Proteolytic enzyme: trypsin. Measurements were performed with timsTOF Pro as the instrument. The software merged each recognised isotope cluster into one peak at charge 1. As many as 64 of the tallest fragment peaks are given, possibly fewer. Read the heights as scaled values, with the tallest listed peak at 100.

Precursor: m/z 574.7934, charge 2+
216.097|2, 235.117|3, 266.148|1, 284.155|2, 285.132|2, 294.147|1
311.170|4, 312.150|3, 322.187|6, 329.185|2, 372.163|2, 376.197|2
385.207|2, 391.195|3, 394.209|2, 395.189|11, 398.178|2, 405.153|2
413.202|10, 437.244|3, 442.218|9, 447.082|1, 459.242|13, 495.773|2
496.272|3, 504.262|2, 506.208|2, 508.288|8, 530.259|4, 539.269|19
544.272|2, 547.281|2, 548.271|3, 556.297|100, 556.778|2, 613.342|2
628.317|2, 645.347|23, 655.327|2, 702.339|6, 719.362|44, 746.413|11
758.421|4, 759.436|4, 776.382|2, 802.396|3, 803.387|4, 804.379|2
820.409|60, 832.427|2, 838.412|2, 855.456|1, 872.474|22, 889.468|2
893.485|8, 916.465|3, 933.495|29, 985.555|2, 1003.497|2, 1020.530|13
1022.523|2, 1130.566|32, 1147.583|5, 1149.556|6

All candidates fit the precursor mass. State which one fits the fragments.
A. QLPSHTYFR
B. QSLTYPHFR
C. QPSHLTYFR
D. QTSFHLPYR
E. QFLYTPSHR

(B)

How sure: confident, 99%
Fragment matches: 322.187 y2+, 459.242 y3+, 556.297 y4+, 719.362 y5+, 820.409 y6+, 933.495 y7+, 1020.530 y8+, 216.097 b2+, 329.185 b3+, 442.218 y3-NH3+, 539.269 y4-NH3+, 702.339 y5-NH3+, 802.396 y6-H2O+, 803.387 y6-NH3+, 916.465 y7-NH3+, 1003.497 y8-NH3+, 311.170 b3-H2O+, 312.150 b3-NH3+, 413.202 b4-NH3+, 235.117 PH internal, 285.132 HF internal, 398.178 YPH internal